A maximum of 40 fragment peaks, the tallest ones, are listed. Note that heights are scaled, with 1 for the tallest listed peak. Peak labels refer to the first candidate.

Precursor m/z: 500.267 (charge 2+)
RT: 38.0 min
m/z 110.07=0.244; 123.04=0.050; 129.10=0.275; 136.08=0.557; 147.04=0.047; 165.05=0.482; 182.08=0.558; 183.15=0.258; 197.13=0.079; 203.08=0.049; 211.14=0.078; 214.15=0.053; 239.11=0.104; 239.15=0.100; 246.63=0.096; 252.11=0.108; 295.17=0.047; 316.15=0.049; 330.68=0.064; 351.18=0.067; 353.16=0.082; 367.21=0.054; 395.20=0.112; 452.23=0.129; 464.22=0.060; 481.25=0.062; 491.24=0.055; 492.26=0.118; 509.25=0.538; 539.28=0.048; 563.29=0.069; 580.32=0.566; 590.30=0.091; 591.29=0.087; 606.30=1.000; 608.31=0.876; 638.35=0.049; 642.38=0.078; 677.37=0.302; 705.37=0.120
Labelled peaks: b6 608.31, a6 580.32, y1 182.08, Imm-Y 136.08, b5 509.25, a7 677.37, a2 129.10, internal PI-CO 183.15, Imm-H 110.07, internal VTHN 452.23, b7 705.37, b4 395.20, internal HN 252.11, internal TH 239.11, b6-H2O 590.30, b6-NH3 591.29, internal THN 353.16, internal VP 197.13, internal PI 211.14, internal HNV 351.18, a5 481.25, b5-H2O 491.24, a4 367.21, y2 295.17
Potential peptides: {"GVTHNVPIY": 0.99}
Modifications: none | Chemical formula: C46H70N12O13 | Calculated mass: 998.5185 Da | Explained intensity: 69% | Bond coverage: 5 of 8 | Observed mass: 998.519 Da | Stretches of unproven order: G1-H4

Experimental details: Species: Homo sapiens. Experimental condition: material: lung tumor tissue; clinical group: non-small cell lung carcinoma; extract: MHC class I immunoprecipitation (W6/32), eluted peptides. Note that the peptides were measured with no protease digestion. The instrument in this experiment was orbitrap.